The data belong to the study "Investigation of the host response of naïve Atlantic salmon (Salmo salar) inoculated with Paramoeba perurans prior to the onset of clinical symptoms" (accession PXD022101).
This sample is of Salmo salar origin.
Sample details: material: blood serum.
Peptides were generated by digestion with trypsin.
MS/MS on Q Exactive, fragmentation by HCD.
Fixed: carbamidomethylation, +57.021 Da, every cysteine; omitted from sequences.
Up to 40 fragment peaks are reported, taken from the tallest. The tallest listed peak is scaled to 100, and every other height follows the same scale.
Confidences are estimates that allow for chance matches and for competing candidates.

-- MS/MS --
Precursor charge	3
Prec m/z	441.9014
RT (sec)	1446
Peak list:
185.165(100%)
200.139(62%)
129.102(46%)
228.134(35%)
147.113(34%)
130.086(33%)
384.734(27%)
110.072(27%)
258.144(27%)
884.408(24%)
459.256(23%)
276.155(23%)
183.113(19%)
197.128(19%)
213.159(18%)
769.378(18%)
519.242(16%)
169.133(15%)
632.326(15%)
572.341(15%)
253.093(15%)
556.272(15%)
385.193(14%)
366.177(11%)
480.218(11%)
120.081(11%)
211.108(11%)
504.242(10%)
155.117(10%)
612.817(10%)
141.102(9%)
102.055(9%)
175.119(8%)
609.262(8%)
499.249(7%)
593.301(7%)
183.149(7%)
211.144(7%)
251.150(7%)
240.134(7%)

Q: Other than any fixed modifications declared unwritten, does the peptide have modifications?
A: None.

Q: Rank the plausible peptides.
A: VLNIDHLNEEK (near certain)

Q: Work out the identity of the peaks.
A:
ion	m/z
y(1)	147.113
y(2)	276.155
y(4)	519.242
y(5)	632.326
y(6)	769.378
y(6)^2+	385.193
y(7)	884.408
y(8)^2+	499.249
y(9)^2+	556.272
y(10)^2+	612.817
b(2)	213.159
y(1)-H2O	129.102
y(1)-NH3	130.086
y(2)-H2O	258.144
a(2)	185.165
internal LN-CO	200.139
internal LN	228.134
internal HL	251.150
internal DH	253.093
internal IDH	366.177
internal NIDH	480.218
E immonium	102.055
H immonium	110.072

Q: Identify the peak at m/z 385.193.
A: m/z 385.193 is assigned as y(6)^2+, that is, the last 6 residues (HLNEEK), charge 2+.

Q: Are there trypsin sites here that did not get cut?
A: None were missed.